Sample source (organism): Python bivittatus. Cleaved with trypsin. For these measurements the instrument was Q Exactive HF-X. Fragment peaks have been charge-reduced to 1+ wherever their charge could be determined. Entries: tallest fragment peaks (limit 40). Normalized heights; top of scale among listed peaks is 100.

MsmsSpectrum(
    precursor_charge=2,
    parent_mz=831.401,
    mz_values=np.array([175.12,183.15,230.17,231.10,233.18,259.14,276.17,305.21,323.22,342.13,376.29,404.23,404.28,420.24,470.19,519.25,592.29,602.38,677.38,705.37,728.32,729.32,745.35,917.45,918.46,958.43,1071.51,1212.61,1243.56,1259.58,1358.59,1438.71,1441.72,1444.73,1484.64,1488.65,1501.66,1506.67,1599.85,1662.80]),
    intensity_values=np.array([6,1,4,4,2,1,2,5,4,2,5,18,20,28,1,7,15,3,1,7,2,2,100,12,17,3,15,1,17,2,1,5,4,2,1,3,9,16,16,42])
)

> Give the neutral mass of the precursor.
(m/z − 1.00728) × 2 = 1660.787 Da.

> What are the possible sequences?
[+304.2071]-N[+0.9840]GDLPDPEDQTR
Estimated confidence: near certain
Next best: n/a

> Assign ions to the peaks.
* 175.12 = y1
* 259.14 = y2-NH3
* 276.17 = y2
* 305.21 = cleaved tag
* 342.13 = internal DPE
* 404.23 = y3
* 420.24 = b1
* 470.19 = internal PEDQ
* 519.25 = y4
* 592.29 = b3
* 677.38 = a4
* 705.37 = b4
* 728.32 = y6-NH3
* 745.35 = y6
* 917.45 = b6

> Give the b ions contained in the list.
b1, b3, b4 and b6.

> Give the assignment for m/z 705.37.
The peak at m/z 705.37 belongs to b4, i.e. the first 4 residues (NGDL), charge 1+.

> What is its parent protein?
Leukotriene A(4) hydrolase (LTA4H, A0A9F2WK90), residues 174 to 185.